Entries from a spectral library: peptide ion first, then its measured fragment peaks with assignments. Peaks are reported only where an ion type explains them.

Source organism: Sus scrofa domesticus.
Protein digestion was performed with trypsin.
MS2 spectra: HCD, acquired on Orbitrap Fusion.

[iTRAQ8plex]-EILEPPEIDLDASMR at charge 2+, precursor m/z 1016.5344
175.119|206 y1
324.154|55 int EPP
406.254|131 a1
434.251|1000 b1
464.229|519 y4
519.342|134 a2
547.335|456 b2
552.269|79 int PPEID
632.432|57 a3
660.420|302 b3
692.340|338 y6
761.472|67 a4
789.463|357 b4
920.454|85 y8
1008.035|63 p-NH3++
1146.547|102 y10
1226.563|71 y11-NH3
1243.599|650 y11
1354.644|55 y12-H2O
1372.648|77 y12
1485.726|120 y13
1598.816|82 y14
Confidence in the match: high